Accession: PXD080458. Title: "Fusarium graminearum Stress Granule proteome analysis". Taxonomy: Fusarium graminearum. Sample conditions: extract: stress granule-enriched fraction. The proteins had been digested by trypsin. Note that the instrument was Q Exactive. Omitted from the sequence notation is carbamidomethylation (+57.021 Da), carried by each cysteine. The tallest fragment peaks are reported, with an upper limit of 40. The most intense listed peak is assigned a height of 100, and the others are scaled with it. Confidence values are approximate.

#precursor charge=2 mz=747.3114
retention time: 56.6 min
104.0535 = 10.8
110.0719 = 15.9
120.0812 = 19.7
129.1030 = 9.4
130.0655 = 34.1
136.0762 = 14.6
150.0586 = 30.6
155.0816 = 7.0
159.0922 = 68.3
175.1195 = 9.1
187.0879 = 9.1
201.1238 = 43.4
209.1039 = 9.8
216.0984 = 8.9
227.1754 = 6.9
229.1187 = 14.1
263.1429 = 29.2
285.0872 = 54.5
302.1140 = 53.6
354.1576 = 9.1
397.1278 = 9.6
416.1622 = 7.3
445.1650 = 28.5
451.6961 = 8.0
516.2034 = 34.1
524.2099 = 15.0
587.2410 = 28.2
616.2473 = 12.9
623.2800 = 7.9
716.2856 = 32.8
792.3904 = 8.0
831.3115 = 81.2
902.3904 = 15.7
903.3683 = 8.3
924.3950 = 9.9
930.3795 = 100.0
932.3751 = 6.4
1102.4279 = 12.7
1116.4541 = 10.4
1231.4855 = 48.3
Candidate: FCHAAEDVWDIM
Conf.: confident
Modifications: only the fixed ones | Theoretical neutral mass: 1492.6115 Da | Precursor error: -2.2 ppm | Share of listed intensity explained: 74% | Cleavages seen: 9 of 11 | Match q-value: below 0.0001 | Protein's organism: Gibberella zeae | Residues whose order the peaks leave open: F1-H3
Labelled peaks: 930.3795 b8; 831.3115 b7; 159.0922 W immonium; 302.1140 int(WD); 1231.4855 b10; 201.1238 int(DI-CO); 516.2034 b4; 716.2856 b6; 150.0586 y1; 263.1429 y2; 445.1650 b3; 587.2410 b5; 120.0812 F immonium; 110.0719 H immonium; 902.3904 a8; 229.1187 int(DI); 616.2473 b10 2+; 104.0535 M immonium; 1116.4541 b9; 209.1039 int(HA); 416.1622 b7 2+